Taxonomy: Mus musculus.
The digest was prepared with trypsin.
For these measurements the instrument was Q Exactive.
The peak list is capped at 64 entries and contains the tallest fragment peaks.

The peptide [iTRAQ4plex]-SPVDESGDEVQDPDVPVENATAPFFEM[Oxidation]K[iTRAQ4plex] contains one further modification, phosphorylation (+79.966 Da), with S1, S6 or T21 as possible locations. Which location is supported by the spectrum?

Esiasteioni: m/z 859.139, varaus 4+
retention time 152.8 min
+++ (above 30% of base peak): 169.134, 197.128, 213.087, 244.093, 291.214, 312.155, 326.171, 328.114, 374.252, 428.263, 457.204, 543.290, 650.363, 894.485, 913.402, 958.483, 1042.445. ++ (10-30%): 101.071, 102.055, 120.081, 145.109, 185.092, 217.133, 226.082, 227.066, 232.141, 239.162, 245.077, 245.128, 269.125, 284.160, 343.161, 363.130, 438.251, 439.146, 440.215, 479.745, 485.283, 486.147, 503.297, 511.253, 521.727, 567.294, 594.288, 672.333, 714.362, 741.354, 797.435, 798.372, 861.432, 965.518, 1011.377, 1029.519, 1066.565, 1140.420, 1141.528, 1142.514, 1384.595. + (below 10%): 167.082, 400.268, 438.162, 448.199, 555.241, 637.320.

Localized to S6: [iTRAQ4plex]-SPVDES[Phospho]GDEVQDPDVPVENATAPFFEM[Oxidation]K[iTRAQ4plex]. Compatible with b1+ at 232.141, b3+ at 428.263 and b4+ at 543.290: S6. Not compatible: S1. Supporting ion data: b8+ at 1011.377 and b9+ at 1140.420. Fit: S6, not T21.

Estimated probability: 0.99
Fragment annotation:
y1+: 291.21
y2+: 438.25
y3+: 567.29
y4+: 714.36
y5+: 861.43
y6+: 958.48
y6++: 479.75
y7+: 1029.52
b1+: 232.14
b3+: 428.26
b4+: 543.29
b5+: 672.33
b8+: 1011.38
b9+: 1140.42
y2-CH4SO+: 374.25
y3-CH4SO+: 503.30
y4-CH4SO+: 650.36
y5-CH4SO+: 797.44
y6-CH4SO+: 894.49
y7-CH4SO+: 965.52
y8-CH4SO+: 1066.57
b6-H3PO4+: 741.35
b7-H3PO4+: 798.37
b8-H3PO4+: 913.40
b9-H3PO4+: 1042.45
b12-H3PO4+: 1384.60
a3+: 400.27
internal-PVD: 312.16
internal-PVE: 326.17
internal-DPD: 328.11
internal-VQD: 343.16
internal-VQDP: 440.22
internal-PVENA: 511.25
internal-PDVPVE: 637.32
imm. Q: 101.07
imm. E: 102.06
imm. F: 120.08
tag ion: 145.11